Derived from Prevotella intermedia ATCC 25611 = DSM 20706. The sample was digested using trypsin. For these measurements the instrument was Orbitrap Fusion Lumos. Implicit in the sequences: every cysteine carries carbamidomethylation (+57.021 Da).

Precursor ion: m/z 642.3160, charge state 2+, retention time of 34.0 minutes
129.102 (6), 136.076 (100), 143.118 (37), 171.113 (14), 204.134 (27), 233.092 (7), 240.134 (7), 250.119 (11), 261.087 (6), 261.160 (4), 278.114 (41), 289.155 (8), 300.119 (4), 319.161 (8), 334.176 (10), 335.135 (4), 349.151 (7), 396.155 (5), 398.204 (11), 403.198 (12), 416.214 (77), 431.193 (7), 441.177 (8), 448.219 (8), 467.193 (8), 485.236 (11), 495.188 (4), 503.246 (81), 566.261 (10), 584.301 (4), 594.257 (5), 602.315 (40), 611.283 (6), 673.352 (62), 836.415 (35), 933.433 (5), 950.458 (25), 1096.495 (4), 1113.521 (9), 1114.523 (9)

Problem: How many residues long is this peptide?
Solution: 12 residues.

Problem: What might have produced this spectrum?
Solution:
1. GLYNYAVSPDGK [99%]

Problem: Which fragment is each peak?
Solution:
y1-H2O 129.102
imm. Y 136.076
a2 143.118
b2 171.113
y2 204.134
int(YN-CO) 250.119
int(YN) 278.114
int(SPD) 300.119
y3 319.161
b3 334.176
int(NYA) 349.151
y4-H2O 398.204
y4 416.214
b4-NH3 431.193
int(YNY) 441.177
b4 448.219
y5-H2O 485.236
y5 503.246
y6-H2O 584.301
b5-NH3 594.257
y6 602.315
b5 611.283
y7 673.352
y8 836.415
y9-NH3 933.433
y9 950.458
y10-NH3 1096.495
y10 1113.521
y10 iso1 1114.523

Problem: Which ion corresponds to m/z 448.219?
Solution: The annotation at m/z 448.219 is b4, which stands for the first 4 residues (GLYN), charge 1+.

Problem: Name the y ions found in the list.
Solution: y2, y3, y4, y5, y6, y7, y8, y9 and y10.

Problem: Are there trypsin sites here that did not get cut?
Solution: No.